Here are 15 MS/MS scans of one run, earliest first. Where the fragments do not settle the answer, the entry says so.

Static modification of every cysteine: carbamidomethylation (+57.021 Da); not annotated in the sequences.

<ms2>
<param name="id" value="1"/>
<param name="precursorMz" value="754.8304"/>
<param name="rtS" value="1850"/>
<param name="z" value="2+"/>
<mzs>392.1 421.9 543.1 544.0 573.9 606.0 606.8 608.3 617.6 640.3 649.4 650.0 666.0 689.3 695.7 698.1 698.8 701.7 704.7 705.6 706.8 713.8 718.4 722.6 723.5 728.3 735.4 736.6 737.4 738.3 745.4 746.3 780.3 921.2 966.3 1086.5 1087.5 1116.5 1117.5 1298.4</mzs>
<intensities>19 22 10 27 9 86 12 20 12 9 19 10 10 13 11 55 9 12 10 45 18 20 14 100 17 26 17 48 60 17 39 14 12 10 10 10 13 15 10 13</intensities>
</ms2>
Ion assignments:
mz,ion
392.1,y3
780.3,y7
966.3,y9
649.4,y12²⁺
698.1,y13²⁺
728.3,b7
1116.5,b11
606.0,y11²⁺ or y5
745.4,prec-H2O²⁺
1117.5,b11 isotope
Call: IPSPM[Oxidation]GESSVDCGR at M+1
Match confidence: 80%

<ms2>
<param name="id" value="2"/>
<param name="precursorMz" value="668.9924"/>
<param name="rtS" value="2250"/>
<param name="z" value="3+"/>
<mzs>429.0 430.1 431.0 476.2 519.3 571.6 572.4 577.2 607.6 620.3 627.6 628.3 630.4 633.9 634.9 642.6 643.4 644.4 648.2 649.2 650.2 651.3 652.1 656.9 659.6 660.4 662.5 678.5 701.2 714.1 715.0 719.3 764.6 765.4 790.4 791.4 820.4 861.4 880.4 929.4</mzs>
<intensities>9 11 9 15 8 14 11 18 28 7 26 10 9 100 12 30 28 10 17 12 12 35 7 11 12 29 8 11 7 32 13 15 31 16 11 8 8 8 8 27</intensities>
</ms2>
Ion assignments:
mz,ion
476.2,y4
577.2,y5
648.2,y6
719.3,y7
790.4,y8
861.4,y9
607.6,b12²⁺
678.5,b14²⁺
714.1,b15²⁺
764.6,b16²⁺
633.9,b13-H2O²⁺
662.5,prec-H2O³⁺
Call: KEAAEGQEAEVAAAATEEAK at M+2
Match confidence: 90%
Calculated monoisotopic mass: 2001.9491 Da | Bond coverage: 6 of 19 | Order not shown by the fragments: K1-V11, E17-K20

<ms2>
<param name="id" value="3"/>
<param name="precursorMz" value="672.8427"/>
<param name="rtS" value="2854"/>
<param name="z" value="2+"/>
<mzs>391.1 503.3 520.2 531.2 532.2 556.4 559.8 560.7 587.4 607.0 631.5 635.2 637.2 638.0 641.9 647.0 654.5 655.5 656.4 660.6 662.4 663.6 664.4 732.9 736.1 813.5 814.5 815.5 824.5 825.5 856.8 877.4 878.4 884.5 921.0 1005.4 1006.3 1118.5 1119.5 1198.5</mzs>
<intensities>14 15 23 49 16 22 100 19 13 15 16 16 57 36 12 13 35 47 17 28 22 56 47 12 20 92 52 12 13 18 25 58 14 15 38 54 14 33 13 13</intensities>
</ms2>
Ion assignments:
mz,ion
520.2,y4
813.5,y7
884.5,y8
637.2,y11²⁺
531.2,b5
824.5,b8
503.3,a5 or y4-NH3
663.6,prec-H2O²⁺
532.2,b5 isotope
814.5,y7 isotope
Call: AMEQAPPVTFPR at M+1
Match confidence: 40%

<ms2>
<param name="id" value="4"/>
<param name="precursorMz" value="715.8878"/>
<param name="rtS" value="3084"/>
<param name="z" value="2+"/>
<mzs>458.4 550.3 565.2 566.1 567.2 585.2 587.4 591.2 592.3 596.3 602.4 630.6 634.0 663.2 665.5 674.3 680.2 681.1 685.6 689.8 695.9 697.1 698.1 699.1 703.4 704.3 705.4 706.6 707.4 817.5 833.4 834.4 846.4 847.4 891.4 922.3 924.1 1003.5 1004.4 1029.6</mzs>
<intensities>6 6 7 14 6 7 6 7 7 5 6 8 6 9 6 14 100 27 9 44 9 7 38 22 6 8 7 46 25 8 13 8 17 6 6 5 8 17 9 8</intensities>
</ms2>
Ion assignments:
mz,ion
591.2,y5
704.3,y6
833.4,y7
1003.5,y9
630.6,y12²⁺
706.6,prec-H2O²⁺
834.4,y7 isotope
1004.4,y9 isotope
Call: GLGAQGIELSETVR at M+1
Match confidence: 70%

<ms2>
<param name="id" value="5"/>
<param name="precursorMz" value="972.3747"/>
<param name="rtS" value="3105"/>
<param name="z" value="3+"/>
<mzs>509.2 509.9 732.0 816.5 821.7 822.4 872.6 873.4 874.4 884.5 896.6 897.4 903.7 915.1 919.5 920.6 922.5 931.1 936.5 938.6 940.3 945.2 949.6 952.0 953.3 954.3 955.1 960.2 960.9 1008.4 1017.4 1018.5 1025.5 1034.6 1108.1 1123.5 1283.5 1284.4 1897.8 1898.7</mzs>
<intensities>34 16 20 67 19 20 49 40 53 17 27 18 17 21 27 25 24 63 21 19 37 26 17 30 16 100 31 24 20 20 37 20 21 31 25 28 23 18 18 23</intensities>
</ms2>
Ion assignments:
mz,ion
1017.4,y10
509.2,y10²⁺
816.5,y16²⁺
896.6,y17²⁺
954.3,y18²⁺
1008.4,b8
1123.5,b9
1283.5,b10
1897.8,b16
949.6,b16²⁺
945.2,y18-H2O²⁺
940.3,b16-H2O²⁺
1018.5,y10 isotope
1284.4,b10 isotope
1898.7,b16 isotope
Call: DQLNDDFCDCPDGTDEPGTSACPEAK at M+1
Match confidence: 60%

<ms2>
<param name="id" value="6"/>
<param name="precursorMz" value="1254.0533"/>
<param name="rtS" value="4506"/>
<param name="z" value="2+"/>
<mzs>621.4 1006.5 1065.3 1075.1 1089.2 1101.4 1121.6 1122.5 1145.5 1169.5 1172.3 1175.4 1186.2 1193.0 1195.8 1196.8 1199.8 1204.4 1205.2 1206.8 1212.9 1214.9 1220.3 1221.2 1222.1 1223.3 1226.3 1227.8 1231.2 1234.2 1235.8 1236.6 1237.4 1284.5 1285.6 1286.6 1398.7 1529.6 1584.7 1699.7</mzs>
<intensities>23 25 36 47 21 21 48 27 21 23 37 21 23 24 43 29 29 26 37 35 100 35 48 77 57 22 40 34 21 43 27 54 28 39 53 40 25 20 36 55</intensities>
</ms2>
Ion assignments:
mz,ion
621.4,y5
1006.5,y9
1121.6,y10
1284.5,y11
1075.1,y19²⁺
1699.7,b15
1204.4,b11-H2O
1122.5,y10 isotope
Call: EDISSFEN[Deamidated]GEIYDQADAEGFIR at M+1
Match confidence: 65%
Next best: EDISSFENGEIYDQ[Deamidated]ADAEGFIR at M+1 (10%)

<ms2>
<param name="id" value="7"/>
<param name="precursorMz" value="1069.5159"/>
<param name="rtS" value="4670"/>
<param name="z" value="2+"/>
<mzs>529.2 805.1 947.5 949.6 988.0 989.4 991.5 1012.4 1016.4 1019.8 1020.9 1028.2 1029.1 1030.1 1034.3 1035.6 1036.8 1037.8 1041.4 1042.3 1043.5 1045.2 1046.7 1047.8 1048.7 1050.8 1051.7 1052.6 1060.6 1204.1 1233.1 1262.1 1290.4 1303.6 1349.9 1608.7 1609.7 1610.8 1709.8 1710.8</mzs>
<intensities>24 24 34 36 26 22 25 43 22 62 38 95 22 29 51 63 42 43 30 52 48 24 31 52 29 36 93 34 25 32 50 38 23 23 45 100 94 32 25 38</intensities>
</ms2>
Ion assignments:
mz,ion
1608.7,y13
805.1,y13²⁺
1709.8,y14
947.5,y16²⁺
529.2,b6
1016.4,b10-H2O
1609.7,y13 isotope
Call: TAALATPFNFDEVDSQWPK at M+1
Match confidence: 65%

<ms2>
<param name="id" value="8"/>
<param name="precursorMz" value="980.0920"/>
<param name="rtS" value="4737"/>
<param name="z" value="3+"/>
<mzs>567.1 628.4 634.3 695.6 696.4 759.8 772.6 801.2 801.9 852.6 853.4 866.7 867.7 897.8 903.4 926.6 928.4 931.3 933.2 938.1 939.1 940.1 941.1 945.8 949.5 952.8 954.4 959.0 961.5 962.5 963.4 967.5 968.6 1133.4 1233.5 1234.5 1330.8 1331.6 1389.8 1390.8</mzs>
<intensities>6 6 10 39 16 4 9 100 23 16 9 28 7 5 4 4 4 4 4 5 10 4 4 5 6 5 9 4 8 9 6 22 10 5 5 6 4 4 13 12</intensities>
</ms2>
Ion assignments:
mz,ion
772.6,y14²⁺
852.6,y15²⁺
1233.5,b10
961.5,y8-NH3
Call: VQNNEDWSLFCPNEAPGLADCWGEK at M+2
Match confidence: 35%
Next best: ELDLSITSSNSNSKNDTYSGDSCSNSR (5%)

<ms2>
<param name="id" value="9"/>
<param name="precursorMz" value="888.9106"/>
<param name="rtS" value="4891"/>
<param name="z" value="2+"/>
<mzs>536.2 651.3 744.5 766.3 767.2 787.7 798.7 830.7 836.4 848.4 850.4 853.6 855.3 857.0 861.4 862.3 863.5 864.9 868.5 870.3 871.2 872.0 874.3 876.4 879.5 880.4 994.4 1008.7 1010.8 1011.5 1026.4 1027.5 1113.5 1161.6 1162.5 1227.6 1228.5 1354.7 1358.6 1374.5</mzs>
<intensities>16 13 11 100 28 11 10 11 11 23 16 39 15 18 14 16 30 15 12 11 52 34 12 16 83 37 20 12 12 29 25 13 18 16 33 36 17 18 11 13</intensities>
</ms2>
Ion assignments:
mz,ion
536.2,y4
651.3,y5
766.3,y6
879.5,y7
1026.4,y8
1113.5,y9
1227.6,y10
1374.5,y11
744.5,y12²⁺
853.6,y14²⁺
1011.5,b9
1354.7,b12
861.4,y7-H2O
994.4,b9-NH3
767.2,y6 isotope
1027.5,y8 isotope
1228.5,y10 isotope
Call: AMSIM[Oxidation]NSFIN[Deamidated]DIFEK
Match confidence: 95%
Calculated monoisotopic mass: 1775.8110 Da | Precursor error: -2.5 ppm | Bond coverage: 11 of 14 | Order not shown by the fragments: M2-S3, F13-K15

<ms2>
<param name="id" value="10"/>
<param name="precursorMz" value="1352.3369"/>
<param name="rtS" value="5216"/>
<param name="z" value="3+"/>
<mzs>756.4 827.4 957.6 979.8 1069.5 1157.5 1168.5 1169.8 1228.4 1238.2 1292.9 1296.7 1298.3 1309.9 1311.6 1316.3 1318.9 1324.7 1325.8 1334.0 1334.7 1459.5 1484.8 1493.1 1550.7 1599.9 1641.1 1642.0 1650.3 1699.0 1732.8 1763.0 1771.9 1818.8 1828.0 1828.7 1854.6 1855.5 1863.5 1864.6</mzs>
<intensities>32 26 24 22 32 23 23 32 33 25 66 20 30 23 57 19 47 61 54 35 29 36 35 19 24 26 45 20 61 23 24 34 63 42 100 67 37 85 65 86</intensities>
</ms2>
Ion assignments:
mz,ion
756.4,y8
827.4,y9
1069.5,y11
1168.5,y12
1599.9,y16
1699.0,y17
1334.0,y26²⁺
1732.8,y33²⁺
1228.4,b22²⁺
1292.9,b23²⁺
1493.1,b27²⁺
1828.0,b34²⁺
1863.5,b35²⁺
1854.6,b35-H2O²⁺
Call: SCTIEPECIIGQHSILMEGSLVETNSVLEAGSVLAPGR at M+1
Match confidence: 90%
Calculated monoisotopic mass: 4052.9857 Da | Bond coverage: 11 of 37 | Order not shown by the fragments: S1-E5, P6-Q12, H13-L21, T24-S26, L28-E29, G31-L34, P36-R38

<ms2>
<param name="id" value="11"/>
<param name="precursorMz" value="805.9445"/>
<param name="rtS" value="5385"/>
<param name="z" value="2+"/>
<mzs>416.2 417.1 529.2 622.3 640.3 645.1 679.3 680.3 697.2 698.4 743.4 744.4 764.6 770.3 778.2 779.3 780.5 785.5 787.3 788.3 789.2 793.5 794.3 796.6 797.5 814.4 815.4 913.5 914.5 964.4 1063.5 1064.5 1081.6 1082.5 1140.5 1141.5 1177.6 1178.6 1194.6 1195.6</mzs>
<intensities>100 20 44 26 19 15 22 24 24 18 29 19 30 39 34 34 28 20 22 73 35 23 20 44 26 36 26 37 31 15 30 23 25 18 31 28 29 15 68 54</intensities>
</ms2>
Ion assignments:
mz,ion
416.2,y4
529.2,y5
743.4,y7
814.4,y8
913.5,y9
1140.5,y11
1081.6,b10
1194.6,b11
679.3,b6-H2O
680.3,b6-NH3
964.4,b9-H2O
1063.5,b10-H2O
1177.6,b11-NH3
796.6,prec-H2O²⁺
417.1,y4 isotope
1082.5,b10 isotope
1141.5,y11 isotope
1178.6,b11-NH3 isotope
1195.6,b11 isotope
Call: ENLLNLVADVLPDGK at M+1
Match confidence: 90%
Calculated monoisotopic mass: 1608.8723 Da | Bond coverage: 6 of 14 | Order not shown by the fragments: E1-L4, N5-L6, D9-V10, P12-K15

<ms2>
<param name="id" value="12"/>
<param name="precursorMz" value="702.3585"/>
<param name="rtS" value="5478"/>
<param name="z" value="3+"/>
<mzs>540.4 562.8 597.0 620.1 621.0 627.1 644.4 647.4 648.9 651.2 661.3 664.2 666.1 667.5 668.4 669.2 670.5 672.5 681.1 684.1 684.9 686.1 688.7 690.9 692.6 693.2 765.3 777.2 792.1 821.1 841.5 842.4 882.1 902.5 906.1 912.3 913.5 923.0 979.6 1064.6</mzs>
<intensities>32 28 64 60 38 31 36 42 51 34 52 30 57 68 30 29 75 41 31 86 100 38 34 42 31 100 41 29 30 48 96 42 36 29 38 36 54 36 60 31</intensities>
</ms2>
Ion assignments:
mz,ion
651.2,y5
765.3,y6
912.3,y7
684.1,y11²⁺
777.2,y13²⁺
540.4,b9²⁺
597.0,b10²⁺
670.5,b11²⁺
792.1,b13²⁺
841.5,b14²⁺
906.1,b15²⁺
979.6,b16²⁺
Call: KPYYADLLDLFNEVEFK at M+1
Match confidence: 99%
Calculated monoisotopic mass: 2103.0565 Da | Bond coverage: 10 of 16 | Order not shown by the fragments: K1-Y4, A5-D6, L7-D9

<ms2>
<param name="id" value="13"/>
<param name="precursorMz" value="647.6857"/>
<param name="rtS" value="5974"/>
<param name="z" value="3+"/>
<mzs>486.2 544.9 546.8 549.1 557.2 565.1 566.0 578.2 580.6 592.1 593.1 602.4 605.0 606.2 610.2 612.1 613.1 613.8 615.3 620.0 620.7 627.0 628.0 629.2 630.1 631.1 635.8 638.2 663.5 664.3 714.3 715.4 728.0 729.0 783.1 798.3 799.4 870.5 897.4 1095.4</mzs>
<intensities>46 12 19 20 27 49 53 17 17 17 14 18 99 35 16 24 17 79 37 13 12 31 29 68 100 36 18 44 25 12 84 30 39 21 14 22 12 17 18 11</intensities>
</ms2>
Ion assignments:
mz,ion
486.2,y4
615.3,y5
714.3,y6
557.2,b11²⁺
613.8,b12²⁺
663.5,b13²⁺
728.0,b14²⁺
610.2,b6-H2O
605.0,b12-H2O²⁺
798.3,b8 or y15²⁺
897.4,b17²⁺ or y8-NH3
715.4,y6 isotope
Call: CPSAVLAVLDSLVEPLEK at M+1
Match confidence: 90%
Calculated monoisotopic mass: 1939.0336 Da | Bond coverage: 4 of 17 | Order not shown by the fragments: C1-S11, P15-K18

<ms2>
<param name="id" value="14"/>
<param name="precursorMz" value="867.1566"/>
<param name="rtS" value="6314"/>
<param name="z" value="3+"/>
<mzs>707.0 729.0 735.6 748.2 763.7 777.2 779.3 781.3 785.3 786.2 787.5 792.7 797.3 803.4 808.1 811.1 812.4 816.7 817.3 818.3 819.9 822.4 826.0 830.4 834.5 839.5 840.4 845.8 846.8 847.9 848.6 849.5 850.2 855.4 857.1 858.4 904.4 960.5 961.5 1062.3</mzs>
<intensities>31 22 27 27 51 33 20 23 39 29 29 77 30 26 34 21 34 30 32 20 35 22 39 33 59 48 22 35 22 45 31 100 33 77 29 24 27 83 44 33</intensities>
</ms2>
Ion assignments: no ion series assigned
Call: unknown

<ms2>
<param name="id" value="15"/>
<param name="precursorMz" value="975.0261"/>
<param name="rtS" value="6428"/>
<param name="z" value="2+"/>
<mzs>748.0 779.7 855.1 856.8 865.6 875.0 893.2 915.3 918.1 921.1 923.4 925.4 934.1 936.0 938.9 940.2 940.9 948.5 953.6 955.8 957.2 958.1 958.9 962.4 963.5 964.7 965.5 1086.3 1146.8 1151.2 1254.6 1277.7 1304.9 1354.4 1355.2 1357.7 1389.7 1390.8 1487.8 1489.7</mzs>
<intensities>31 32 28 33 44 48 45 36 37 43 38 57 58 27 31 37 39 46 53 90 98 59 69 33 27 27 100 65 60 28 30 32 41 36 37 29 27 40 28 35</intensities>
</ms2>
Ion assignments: no ion series assigned
Call: unknown

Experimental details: The enzyme used for digestion was trypsin. Ions fragmented via CID. MS2 resolution: low (0.5 m/z tolerance).